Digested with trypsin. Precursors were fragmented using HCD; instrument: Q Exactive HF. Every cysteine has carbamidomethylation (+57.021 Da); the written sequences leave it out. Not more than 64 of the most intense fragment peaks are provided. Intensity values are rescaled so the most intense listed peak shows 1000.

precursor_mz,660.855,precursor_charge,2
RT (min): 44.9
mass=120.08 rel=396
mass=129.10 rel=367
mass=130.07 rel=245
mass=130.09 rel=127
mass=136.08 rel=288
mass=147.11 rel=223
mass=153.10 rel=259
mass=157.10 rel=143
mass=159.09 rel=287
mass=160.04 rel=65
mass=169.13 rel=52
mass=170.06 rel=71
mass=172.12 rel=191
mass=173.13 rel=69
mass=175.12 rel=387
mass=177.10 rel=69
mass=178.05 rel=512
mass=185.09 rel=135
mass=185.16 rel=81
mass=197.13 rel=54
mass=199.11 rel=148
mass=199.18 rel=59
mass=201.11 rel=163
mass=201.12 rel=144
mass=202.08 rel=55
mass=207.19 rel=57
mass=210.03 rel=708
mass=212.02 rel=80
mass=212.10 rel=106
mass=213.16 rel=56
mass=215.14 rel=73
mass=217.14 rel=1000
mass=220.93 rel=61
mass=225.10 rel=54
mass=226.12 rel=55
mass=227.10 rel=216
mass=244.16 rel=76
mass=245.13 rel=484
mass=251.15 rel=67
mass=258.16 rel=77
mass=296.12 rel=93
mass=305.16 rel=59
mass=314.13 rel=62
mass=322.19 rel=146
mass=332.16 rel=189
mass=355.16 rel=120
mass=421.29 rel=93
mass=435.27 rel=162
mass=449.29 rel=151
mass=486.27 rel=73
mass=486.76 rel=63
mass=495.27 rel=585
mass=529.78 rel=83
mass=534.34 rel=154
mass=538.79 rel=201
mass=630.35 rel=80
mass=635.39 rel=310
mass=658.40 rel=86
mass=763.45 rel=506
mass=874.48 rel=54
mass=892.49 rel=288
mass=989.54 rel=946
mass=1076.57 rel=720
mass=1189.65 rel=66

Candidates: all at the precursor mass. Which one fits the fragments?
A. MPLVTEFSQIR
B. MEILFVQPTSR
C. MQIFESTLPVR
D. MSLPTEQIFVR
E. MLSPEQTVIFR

E, sequence MLSPEQTVIFR. Tally of matched b and y ions: 2 for A, 2 for B, 2 for C, 7 for D and 13 for E.

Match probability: 0.99
Fragment assignments: 175.12 y1, 322.19 y2, 435.27 y3, 534.34 y4, 635.39 y5, 763.45 y6, 892.49 y7, 989.54 y8, 495.27 y8²⁺, 1076.57 y9, 538.79 y9²⁺, 245.13 b2, 332.16 b3, 305.16 y2-NH3, 874.48 y7-H2O, 486.27 y8-H2O²⁺, 486.76 y8-NH3²⁺, 529.78 y9-H2O²⁺, 217.14 a2, 157.10 int. SP-CO, 173.13 int. LS-CO, 185.09 int. SP, 185.16 int. VI-CO, 199.11 int. PE-CO, 201.12 int. LS, 213.16 int. VI, 227.10 int. PE, 296.12 int. SPE-H2O, 314.13 int. SPE, 355.16 int. PEQ, 120.08 immonium F